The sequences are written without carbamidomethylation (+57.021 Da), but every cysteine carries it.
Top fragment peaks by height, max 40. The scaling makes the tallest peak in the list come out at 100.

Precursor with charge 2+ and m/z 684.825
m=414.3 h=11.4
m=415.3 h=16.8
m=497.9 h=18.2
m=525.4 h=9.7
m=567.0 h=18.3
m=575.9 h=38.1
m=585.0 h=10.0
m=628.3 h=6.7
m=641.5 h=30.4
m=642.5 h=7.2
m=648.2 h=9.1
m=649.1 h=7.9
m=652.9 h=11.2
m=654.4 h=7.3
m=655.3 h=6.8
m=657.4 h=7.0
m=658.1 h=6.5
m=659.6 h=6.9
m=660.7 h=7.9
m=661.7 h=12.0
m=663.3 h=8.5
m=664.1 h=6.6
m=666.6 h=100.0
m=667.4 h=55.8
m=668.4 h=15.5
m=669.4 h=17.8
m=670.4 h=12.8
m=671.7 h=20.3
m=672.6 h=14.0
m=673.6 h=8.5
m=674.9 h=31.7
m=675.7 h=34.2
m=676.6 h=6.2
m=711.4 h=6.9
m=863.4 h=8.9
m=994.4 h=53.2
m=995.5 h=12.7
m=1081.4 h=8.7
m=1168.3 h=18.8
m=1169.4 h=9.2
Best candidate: ISSSPWWCFAK (99%)
Formula: C65H89N15O16S
Matched intensity: 27%
Bond coverage: 6 of 10
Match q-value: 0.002
Source protein: Ribosome quality control complex subunit 2 (RQC2, Q12532)
Organism: Saccharomyces cerevisiae
Measured neutral mass: 1367.635 Da
Stretches of unproven order: P5-W6, C8-K11
Fragment annotation: [(994.4, "y7"), (675.7, "prec-18^2"), (1168.3, "y9"), (497.9, "y7^2"), (995.5, "y7 13C"), (585.0, "y9^2"), (525.4, "y4"), (1169.4, "y9 13C"), (1081.4, "y8"), (711.4, "y5"), (628.3, "y10^2")]

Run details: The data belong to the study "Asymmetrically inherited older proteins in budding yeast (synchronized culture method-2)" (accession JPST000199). Sample: Saccharomyces cerevisiae. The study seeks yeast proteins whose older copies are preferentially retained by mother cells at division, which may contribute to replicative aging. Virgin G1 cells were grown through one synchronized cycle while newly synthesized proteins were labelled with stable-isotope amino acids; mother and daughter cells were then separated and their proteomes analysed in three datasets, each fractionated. Cleavage enzyme: trypsin. The spectra were recorded on LTQ Orbitrap. Fragment masses are of low resolution, good to about 0.5 m/z.